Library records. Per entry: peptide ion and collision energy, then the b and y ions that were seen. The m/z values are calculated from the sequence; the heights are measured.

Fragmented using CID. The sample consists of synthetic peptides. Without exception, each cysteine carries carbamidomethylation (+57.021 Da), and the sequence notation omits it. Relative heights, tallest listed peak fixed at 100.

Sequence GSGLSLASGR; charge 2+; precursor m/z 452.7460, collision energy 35
```text
m/z=145.06, rel=1, assignment=b2
m/z=175.12, rel=1, assignment=y1
m/z=202.08, rel=3, assignment=b3
m/z=232.14, rel=16, assignment=y2
m/z=252.15, rel=1, assignment=y5^2
m/z=295.67, rel=1, assignment=y6^2
m/z=315.17, rel=31, assignment=b4
m/z=319.17, rel=39, assignment=y3
m/z=352.21, rel=2, assignment=y7^2
m/z=380.72, rel=8, assignment=y8^2
m/z=390.21, rel=75, assignment=y4
m/z=402.20, rel=18, assignment=b5
m/z=424.24, rel=2, assignment=y9^2
m/z=503.29, rel=36, assignment=y5
m/z=515.28, rel=29, assignment=b6
m/z=586.32, rel=16, assignment=b7
m/z=590.33, rel=100, assignment=y6
m/z=673.35, rel=10, assignment=b8
m/z=703.41, rel=4, assignment=y7
m/z=730.37, rel=1, assignment=b9
m/z=760.43, rel=9, assignment=y8
```

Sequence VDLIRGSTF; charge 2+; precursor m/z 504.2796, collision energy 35
```text
m/z=166.09, rel=54, assignment=y1
m/z=215.10, rel=33, assignment=b2
m/z=267.13, rel=31, assignment=y2
m/z=284.15, rel=1, assignment=y5^2
m/z=299.19, rel=1, assignment=b5^2
m/z=327.70, rel=2, assignment=b6^2
m/z=328.19, rel=32, assignment=b3
m/z=354.17, rel=2, assignment=y3
m/z=371.22, rel=2, assignment=b7^2
m/z=397.23, rel=52, assignment=y7^2
m/z=411.19, rel=7, assignment=y4
m/z=421.74, rel=29, assignment=b8^2
m/z=441.27, rel=16, assignment=b4
m/z=454.75, rel=4, assignment=y8^2
m/z=567.29, rel=73, assignment=y5
m/z=597.37, rel=40, assignment=b5
m/z=654.39, rel=7, assignment=b6
m/z=680.37, rel=64, assignment=y6
m/z=741.43, rel=40, assignment=b7
m/z=793.46, rel=90, assignment=y7
m/z=842.47, rel=100, assignment=b8
m/z=908.48, rel=19, assignment=y8
```

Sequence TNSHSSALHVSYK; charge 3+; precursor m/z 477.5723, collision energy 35
```text
m/z=147.11, rel=8, assignment=y1
m/z=199.11, rel=7, assignment=y3^2
m/z=216.10, rel=13, assignment=b2
m/z=264.11, rel=1, assignment=b5^2
m/z=303.13, rel=6, assignment=b3
m/z=310.18, rel=7, assignment=y2
m/z=317.17, rel=35, assignment=y5^2
m/z=343.15, rel=3, assignment=b7^2
m/z=373.71, rel=7, assignment=y6^2
m/z=397.21, rel=26, assignment=y3
m/z=409.23, rel=8, assignment=y7^2
m/z=452.75, rel=11, assignment=y8^2
m/z=468.22, rel=100, assignment=b9^2
m/z=496.26, rel=75, assignment=y9^2
m/z=496.28, rel=75, assignment=y4
m/z=517.75, rel=18, assignment=b10^2
m/z=527.22, rel=5, assignment=b5
m/z=564.79, rel=56, assignment=y10^2
m/z=608.31, rel=100, assignment=y11^2
m/z=614.25, rel=9, assignment=b6
m/z=633.34, rel=44, assignment=y5
m/z=642.80, rel=22, assignment=b12^2
m/z=665.33, rel=19, assignment=y12^2
m/z=685.29, rel=8, assignment=b7
m/z=746.42, rel=6, assignment=y6
m/z=798.37, rel=16, assignment=b8
m/z=817.46, rel=2, assignment=y7
m/z=904.49, rel=5, assignment=y8
m/z=935.43, rel=2, assignment=b9
m/z=991.52, rel=9, assignment=y9
m/z=1034.50, rel=1, assignment=b10
m/z=1128.58, rel=1, assignment=y10
```

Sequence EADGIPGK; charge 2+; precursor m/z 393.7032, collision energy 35
```text
m/z=147.11, rel=5, assignment=y1
m/z=201.09, rel=5, assignment=b2
m/z=204.13, rel=3, assignment=y2
m/z=207.64, rel=1, assignment=y4^2
m/z=236.15, rel=1, assignment=y5^2
m/z=293.66, rel=12, assignment=y6^2
m/z=301.19, rel=100, assignment=y3
m/z=316.11, rel=14, assignment=b3
m/z=329.18, rel=1, assignment=y7^2
m/z=414.27, rel=1, assignment=y4
m/z=471.29, rel=4, assignment=y5
m/z=486.22, rel=3, assignment=b5
m/z=583.27, rel=2, assignment=b6
m/z=586.32, rel=4, assignment=y6
m/z=640.29, rel=2, assignment=b7
m/z=657.36, rel=3, assignment=y7
```

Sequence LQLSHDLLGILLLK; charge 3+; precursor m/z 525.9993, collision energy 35
```text
m/z=147.11, rel=1, assignment=y1
m/z=187.14, rel=1, assignment=y3^2
m/z=242.15, rel=6, assignment=b2
m/z=260.20, rel=1, assignment=y2
m/z=290.17, rel=1, assignment=b5^2
m/z=300.23, rel=1, assignment=y5^2
m/z=328.74, rel=1, assignment=y6^2
m/z=347.68, rel=4, assignment=b6^2
m/z=355.23, rel=1, assignment=b3
m/z=373.28, rel=4, assignment=y3
m/z=385.28, rel=4, assignment=y7^2
m/z=441.82, rel=1, assignment=y8^2
m/z=442.27, rel=1, assignment=b4
m/z=460.76, rel=18, assignment=b8^2
m/z=486.36, rel=9, assignment=y4
m/z=489.27, rel=2, assignment=b9^2
m/z=545.82, rel=2, assignment=b10^2
m/z=567.87, rel=6, assignment=y10^2
m/z=579.32, rel=1, assignment=b5
m/z=599.45, rel=5, assignment=y5
m/z=602.36, rel=4, assignment=b11^2
m/z=611.38, rel=7, assignment=y11^2
m/z=656.47, rel=50, assignment=y6
m/z=658.90, rel=6, assignment=b12^2
m/z=667.92, rel=100, assignment=y12^2
m/z=694.35, rel=3, assignment=b6
m/z=769.55, rel=12, assignment=y7
m/z=807.44, rel=9, assignment=b7
m/z=882.64, rel=2, assignment=y8
m/z=920.52, rel=1, assignment=b8
m/z=977.54, rel=2, assignment=b9
m/z=997.67, rel=1, assignment=y9
m/z=1090.63, rel=1, assignment=b10
m/z=1134.72, rel=1, assignment=y10
m/z=1203.71, rel=1, assignment=b11
m/z=1221.76, rel=1, assignment=y11
m/z=1316.79, rel=1, assignment=b12
```

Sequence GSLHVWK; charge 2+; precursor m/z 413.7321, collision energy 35
```text
m/z=145.06, rel=5, assignment=b2
m/z=147.11, rel=21, assignment=y1
m/z=198.11, rel=1, assignment=b4^2
m/z=247.64, rel=1, assignment=b5^2
m/z=258.14, rel=3, assignment=b3
m/z=285.16, rel=30, assignment=y4^2
m/z=333.19, rel=72, assignment=y2
m/z=340.68, rel=3, assignment=b6^2
m/z=341.71, rel=88, assignment=y5^2
m/z=385.22, rel=30, assignment=y6^2
m/z=395.20, rel=89, assignment=b4
m/z=432.26, rel=52, assignment=y3
m/z=494.27, rel=65, assignment=b5
m/z=569.32, rel=100, assignment=y4
m/z=680.35, rel=64, assignment=b6
m/z=682.40, rel=35, assignment=y5
m/z=769.44, rel=1, assignment=y6
```

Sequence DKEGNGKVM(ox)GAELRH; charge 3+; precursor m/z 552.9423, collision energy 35
```text
m/z=156.08, rel=1, assignment=y1
m/z=187.09, rel=1, assignment=b3^2
m/z=213.13, rel=1, assignment=y3^2
m/z=244.13, rel=6, assignment=b2
m/z=301.13, rel=1, assignment=b6^2
m/z=312.18, rel=2, assignment=y2
m/z=313.17, rel=1, assignment=y5^2
m/z=341.69, rel=1, assignment=y6^2
m/z=373.17, rel=14, assignment=b3
m/z=414.71, rel=1, assignment=b8^2
m/z=415.20, rel=5, assignment=y7^2
m/z=425.26, rel=13, assignment=y3
m/z=430.19, rel=3, assignment=b4
m/z=464.74, rel=4, assignment=y8^2
m/z=488.23, rel=2, assignment=b9^2
m/z=528.78, rel=5, assignment=y9^2
m/z=544.24, rel=12, assignment=b5
m/z=557.30, rel=1, assignment=y10^2
m/z=601.26, rel=1, assignment=b6
m/z=614.32, rel=9, assignment=y11^2
m/z=616.78, rel=9, assignment=b12^2
m/z=625.34, rel=2, assignment=y5
m/z=642.83, rel=70, assignment=y12^2
m/z=673.32, rel=1, assignment=b13^2
m/z=682.36, rel=12, assignment=y6
m/z=707.35, rel=100, assignment=y13^2
m/z=729.35, rel=3, assignment=b7
m/z=751.38, rel=19, assignment=b14^2
m/z=771.40, rel=1, assignment=y14^2
m/z=828.42, rel=1, assignment=b8
m/z=829.40, rel=4, assignment=y7
m/z=928.47, rel=2, assignment=y8
m/z=1103.52, rel=1, assignment=b11
m/z=1227.63, rel=1, assignment=y11
m/z=1345.64, rel=1, assignment=b13
```

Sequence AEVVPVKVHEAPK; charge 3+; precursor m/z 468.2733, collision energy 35
```text
m/z=147.11, rel=1, assignment=y1
m/z=201.09, rel=14, assignment=b2
m/z=222.63, rel=1, assignment=y4^2
m/z=244.17, rel=1, assignment=y2
m/z=291.16, rel=1, assignment=y5^2
m/z=300.16, rel=11, assignment=b3
m/z=315.20, rel=1, assignment=y3
m/z=340.69, rel=1, assignment=y6^2
m/z=362.22, rel=1, assignment=b7^2
m/z=399.22, rel=6, assignment=b4
m/z=404.74, rel=1, assignment=y7^2
m/z=411.76, rel=1, assignment=b8^2
m/z=444.25, rel=1, assignment=y4
m/z=454.27, rel=1, assignment=y8^2
m/z=480.29, rel=1, assignment=b9^2
m/z=502.80, rel=70, assignment=y9^2
m/z=544.81, rel=1, assignment=b10^2
m/z=552.33, rel=38, assignment=y10^2
m/z=580.33, rel=1, assignment=b11^2
m/z=581.30, rel=1, assignment=y5
m/z=595.34, rel=1, assignment=b6
m/z=601.87, rel=100, assignment=y11^2
m/z=628.85, rel=1, assignment=b12^2
m/z=666.39, rel=4, assignment=y12^2
m/z=680.37, rel=1, assignment=y6
m/z=723.44, rel=1, assignment=b7
m/z=808.47, rel=1, assignment=y7
m/z=822.51, rel=1, assignment=b8
m/z=907.54, rel=1, assignment=y8
m/z=959.57, rel=1, assignment=b9
m/z=1004.59, rel=1, assignment=y9
m/z=1159.65, rel=1, assignment=b11
```

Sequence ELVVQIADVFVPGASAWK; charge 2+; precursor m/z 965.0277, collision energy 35
```text
m/z=333.19, rel=1, assignment=y2
m/z=342.20, rel=1, assignment=b3
m/z=404.23, rel=1, assignment=y3
m/z=441.27, rel=1, assignment=b4
m/z=491.26, rel=4, assignment=y4
m/z=531.29, rel=1, assignment=y10^2
m/z=562.30, rel=1, assignment=y5
m/z=569.33, rel=1, assignment=b5
m/z=619.32, rel=1, assignment=y6
m/z=624.32, rel=1, assignment=y12^2
m/z=682.41, rel=4, assignment=b6
m/z=716.37, rel=100, assignment=y7
m/z=744.90, rel=1, assignment=y14^2
m/z=753.45, rel=3, assignment=b7
m/z=794.43, rel=1, assignment=y15^2
m/z=815.44, rel=23, assignment=y8
m/z=843.96, rel=1, assignment=y16^2
m/z=868.48, rel=5, assignment=b8
m/z=900.51, rel=1, assignment=y17^2
m/z=967.55, rel=1, assignment=b9
m/z=1061.58, rel=5, assignment=y10
m/z=1114.61, rel=17, assignment=b10
m/z=1176.60, rel=9, assignment=y11
m/z=1213.68, rel=33, assignment=b11
m/z=1247.64, rel=13, assignment=y12
m/z=1310.74, rel=1, assignment=b12
m/z=1360.73, rel=5, assignment=y13
m/z=1367.76, rel=1, assignment=b13
m/z=1438.79, rel=2, assignment=b14
m/z=1488.78, rel=2, assignment=y14
m/z=1525.83, rel=1, assignment=b15
m/z=1587.85, rel=1, assignment=y15
m/z=1596.86, rel=1, assignment=b16
m/z=1686.92, rel=1, assignment=y16
m/z=1782.94, rel=1, assignment=b17
```

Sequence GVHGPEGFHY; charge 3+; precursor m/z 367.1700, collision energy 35
```text
m/z=147.58, rel=1, assignment=b3^2
m/z=157.10, rel=4, assignment=b2
m/z=176.09, rel=1, assignment=b4^2
m/z=182.08, rel=15, assignment=y1
m/z=224.62, rel=13, assignment=b5^2
m/z=233.61, rel=3, assignment=y3^2
m/z=262.12, rel=18, assignment=y4^2
m/z=289.14, rel=24, assignment=b6^2
m/z=294.16, rel=6, assignment=b3
m/z=317.65, rel=5, assignment=b7^2
m/z=319.14, rel=6, assignment=y2
m/z=326.64, rel=1, assignment=y5^2
m/z=351.18, rel=8, assignment=b4
m/z=375.17, rel=1, assignment=y6^2
m/z=391.19, rel=1, assignment=b8^2
m/z=403.68, rel=5, assignment=y7^2
m/z=448.23, rel=3, assignment=b5
m/z=459.71, rel=42, assignment=b9^2
m/z=466.21, rel=12, assignment=y3
m/z=472.21, rel=16, assignment=y8^2
m/z=521.74, rel=2, assignment=y9^2
m/z=523.23, rel=100, assignment=y4
m/z=577.27, rel=7, assignment=b6
m/z=634.29, rel=16, assignment=b7
m/z=652.27, rel=5, assignment=y5
m/z=749.33, rel=1, assignment=y6
m/z=781.36, rel=1, assignment=b8
m/z=806.35, rel=1, assignment=y7
```

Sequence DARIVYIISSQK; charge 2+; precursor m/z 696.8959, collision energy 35
```text
m/z=275.17, rel=1, assignment=y2
m/z=338.21, rel=1, assignment=y6^2
m/z=343.17, rel=2, assignment=b3
m/z=359.70, rel=1, assignment=b6^2
m/z=362.20, rel=3, assignment=y3
m/z=416.24, rel=2, assignment=b7^2
m/z=419.74, rel=1, assignment=y7^2
m/z=449.24, rel=11, assignment=y4
m/z=456.26, rel=1, assignment=b4
m/z=469.27, rel=1, assignment=y8^2
m/z=472.78, rel=1, assignment=b8^2
m/z=516.30, rel=1, assignment=b9^2
m/z=555.32, rel=5, assignment=b5
m/z=559.81, rel=2, assignment=b10^2
m/z=562.32, rel=8, assignment=y5
m/z=603.86, rel=2, assignment=y10^2
m/z=639.38, rel=100, assignment=y11^2
m/z=675.40, rel=6, assignment=y6
m/z=718.39, rel=5, assignment=b6
m/z=831.47, rel=18, assignment=b7
m/z=838.47, rel=6, assignment=y7
m/z=937.54, rel=3, assignment=y8
m/z=944.56, rel=22, assignment=b8
m/z=1031.59, rel=7, assignment=b9
m/z=1050.62, rel=3, assignment=y9
m/z=1118.62, rel=6, assignment=b10
m/z=1206.72, rel=1, assignment=y10
m/z=1246.68, rel=8, assignment=b11
m/z=1277.76, rel=1, assignment=y11
```

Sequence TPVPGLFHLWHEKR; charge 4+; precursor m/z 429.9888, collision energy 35
```text
m/z=175.12, rel=2, assignment=y1
m/z=190.44, rel=1, assignment=y4^3
m/z=199.11, rel=3, assignment=b2
m/z=216.63, rel=1, assignment=y3^2
m/z=252.47, rel=1, assignment=y5^3
m/z=285.16, rel=1, assignment=y4^2
m/z=290.16, rel=1, assignment=y6^3
m/z=298.18, rel=4, assignment=b3
m/z=303.21, rel=1, assignment=y2
m/z=335.85, rel=3, assignment=y7^3
m/z=378.20, rel=1, assignment=y5^2
m/z=384.87, rel=3, assignment=y8^3
m/z=395.23, rel=1, assignment=b4
m/z=422.57, rel=1, assignment=y9^3
m/z=425.23, rel=1, assignment=b8^2
m/z=432.26, rel=1, assignment=y3
m/z=434.74, rel=2, assignment=y6^2
m/z=441.58, rel=1, assignment=y10^3
m/z=452.25, rel=1, assignment=b5
m/z=472.25, rel=1, assignment=b12^3
m/z=473.93, rel=100, assignment=y11^3
m/z=481.78, rel=1, assignment=b9^2
m/z=503.27, rel=5, assignment=y7^2
m/z=506.95, rel=33, assignment=y12^3
m/z=514.95, rel=3, assignment=b13^3
m/z=539.30, rel=4, assignment=y13^3
m/z=565.33, rel=1, assignment=b6
m/z=569.32, rel=1, assignment=y4
m/z=576.81, rel=4, assignment=y8^2
m/z=633.35, rel=1, assignment=y9^2
m/z=643.35, rel=1, assignment=b11^2
m/z=661.86, rel=3, assignment=y10^2
m/z=707.87, rel=1, assignment=b12^2
m/z=710.39, rel=20, assignment=y11^2
m/z=712.40, rel=1, assignment=b7
m/z=755.39, rel=1, assignment=y5
m/z=759.92, rel=1, assignment=y12^2
m/z=849.46, rel=1, assignment=b8
m/z=868.48, rel=1, assignment=y6
m/z=962.55, rel=1, assignment=b9
m/z=1148.63, rel=1, assignment=b10
```

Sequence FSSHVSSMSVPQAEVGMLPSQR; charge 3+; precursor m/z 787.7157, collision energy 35
```text
m/z=235.11, rel=1, assignment=b2
m/z=244.13, rel=1, assignment=y4^2
m/z=279.64, rel=1, assignment=b5^2
m/z=300.68, rel=1, assignment=y5^2
m/z=303.18, rel=1, assignment=y2
m/z=323.15, rel=1, assignment=b6^2
m/z=366.20, rel=1, assignment=y6^2
m/z=390.21, rel=1, assignment=y3
m/z=394.71, rel=1, assignment=y7^2
m/z=432.19, rel=1, assignment=b8^2
m/z=444.24, rel=1, assignment=y8^2
m/z=459.20, rel=1, assignment=b4
m/z=475.71, rel=1, assignment=b9^2
m/z=487.26, rel=87, assignment=y4
m/z=525.24, rel=9, assignment=b10^2
m/z=544.28, rel=2, assignment=y10^2
m/z=558.27, rel=3, assignment=b5
m/z=573.77, rel=1, assignment=b11^2
m/z=600.35, rel=21, assignment=y5
m/z=608.31, rel=1, assignment=y11^2
m/z=637.80, rel=2, assignment=b12^2
m/z=645.30, rel=3, assignment=b6
m/z=656.84, rel=100, assignment=y12^2
m/z=673.31, rel=10, assignment=b13^2
m/z=706.37, rel=6, assignment=y13^2
m/z=731.39, rel=18, assignment=y6
m/z=732.33, rel=16, assignment=b7
m/z=737.84, rel=16, assignment=b14^2
m/z=787.37, rel=1, assignment=b15^2
m/z=815.41, rel=1, assignment=y15^2
m/z=815.88, rel=13, assignment=b16^2
m/z=858.92, rel=1, assignment=y16^2
m/z=863.37, rel=13, assignment=b8
m/z=881.40, rel=24, assignment=b17^2
m/z=887.48, rel=11, assignment=y8
m/z=902.44, rel=5, assignment=y17^2
m/z=937.94, rel=87, assignment=b18^2
m/z=950.40, rel=3, assignment=b9
m/z=951.97, rel=2, assignment=y18^2
m/z=986.47, rel=3, assignment=b19^2
m/z=1016.52, rel=5, assignment=y9
m/z=1020.50, rel=1, assignment=y19^2
m/z=1029.98, rel=4, assignment=b20^2
m/z=1049.47, rel=48, assignment=b10
m/z=1087.56, rel=3, assignment=y10
m/z=1094.01, rel=5, assignment=b21^2
m/z=1107.54, rel=1, assignment=y21^2
m/z=1146.52, rel=1, assignment=b11
m/z=1274.58, rel=2, assignment=b12
m/z=1312.67, rel=3, assignment=y12
m/z=1345.62, rel=2, assignment=b13
m/z=1411.74, rel=1, assignment=y13
m/z=1474.66, rel=1, assignment=b14
m/z=1573.73, rel=1, assignment=b15
m/z=1630.75, rel=1, assignment=b16
m/z=1761.79, rel=1, assignment=b17
m/z=1874.88, rel=1, assignment=b18
```